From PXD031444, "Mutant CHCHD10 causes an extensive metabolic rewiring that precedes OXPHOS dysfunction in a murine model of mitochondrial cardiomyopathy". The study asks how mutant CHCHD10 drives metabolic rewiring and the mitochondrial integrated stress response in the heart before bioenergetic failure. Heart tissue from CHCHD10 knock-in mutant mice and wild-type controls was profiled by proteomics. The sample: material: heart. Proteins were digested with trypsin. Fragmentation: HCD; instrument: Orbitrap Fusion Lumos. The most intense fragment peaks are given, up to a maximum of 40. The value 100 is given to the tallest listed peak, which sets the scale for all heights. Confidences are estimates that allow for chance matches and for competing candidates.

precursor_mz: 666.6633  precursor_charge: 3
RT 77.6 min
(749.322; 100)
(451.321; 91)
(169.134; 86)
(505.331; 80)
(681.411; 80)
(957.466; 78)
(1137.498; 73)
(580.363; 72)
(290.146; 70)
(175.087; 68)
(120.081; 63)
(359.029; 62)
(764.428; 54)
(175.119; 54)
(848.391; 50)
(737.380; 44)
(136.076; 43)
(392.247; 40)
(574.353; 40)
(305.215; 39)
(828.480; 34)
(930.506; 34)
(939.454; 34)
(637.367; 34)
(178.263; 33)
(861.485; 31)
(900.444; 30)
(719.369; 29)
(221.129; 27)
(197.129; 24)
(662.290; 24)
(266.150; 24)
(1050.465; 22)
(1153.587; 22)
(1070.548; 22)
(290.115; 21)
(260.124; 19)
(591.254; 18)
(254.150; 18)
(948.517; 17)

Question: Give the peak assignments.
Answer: [(175.119, "y1"), (290.146, "y2"), (305.215, "tag ion"), (392.247, "b1"), (505.331, "b2"), (591.254, "y4"), (637.367, "a3"), (662.290, "y5"), (749.322, "y6"), (848.391, "y7"), (861.485, "b5"), (930.506, "b6-H2O"), (948.517, "b6"), (1050.465, "y8"), (1137.498, "y9")]

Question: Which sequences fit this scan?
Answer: [+304.2071]-SLC[+57.0215]PVSW[+15.9949]VSAWDDR (confidence 0.90)